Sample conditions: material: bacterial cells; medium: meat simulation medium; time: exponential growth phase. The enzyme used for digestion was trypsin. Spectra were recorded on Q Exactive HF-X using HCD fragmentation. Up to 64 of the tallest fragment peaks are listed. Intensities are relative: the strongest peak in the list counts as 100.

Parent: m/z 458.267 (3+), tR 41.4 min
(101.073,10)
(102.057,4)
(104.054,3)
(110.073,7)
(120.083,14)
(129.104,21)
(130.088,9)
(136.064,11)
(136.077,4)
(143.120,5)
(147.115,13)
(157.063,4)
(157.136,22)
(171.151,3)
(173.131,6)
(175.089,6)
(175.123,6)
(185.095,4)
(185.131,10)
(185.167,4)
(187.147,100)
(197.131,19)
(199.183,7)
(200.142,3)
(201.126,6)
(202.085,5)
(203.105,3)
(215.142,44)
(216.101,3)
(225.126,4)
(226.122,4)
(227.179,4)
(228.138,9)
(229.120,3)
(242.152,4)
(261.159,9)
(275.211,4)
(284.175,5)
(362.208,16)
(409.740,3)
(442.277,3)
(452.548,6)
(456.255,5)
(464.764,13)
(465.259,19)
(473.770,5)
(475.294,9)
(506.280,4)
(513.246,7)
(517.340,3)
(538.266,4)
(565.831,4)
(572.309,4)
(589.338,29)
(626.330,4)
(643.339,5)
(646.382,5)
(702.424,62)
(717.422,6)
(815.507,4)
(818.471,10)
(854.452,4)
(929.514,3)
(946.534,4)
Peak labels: 101.073 = imm Q, 102.057 = a1, 129.104 = y1-H2O, 130.088 = y1-NH3, 147.115 = y1, 215.142 = a2, 225.126 = b2-H2O, 275.211 = y2, 409.740 = y7++, 464.764 = y8-H2O++, 465.259 = y8-NH3++, 473.770 = y8++, 517.340 = y4, 565.831 = y10++, 646.382 = y5, 717.422 = y6, 818.471 = y7, 946.534 = y8
Putative peptide: ELAIQTAEELKK
Estimated probability: 99%
PTMs: none
Calculated mass: 1371.7609 Da
Matched intensity: 28%
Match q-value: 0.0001
Precursor neutral mass: 1371.779 Da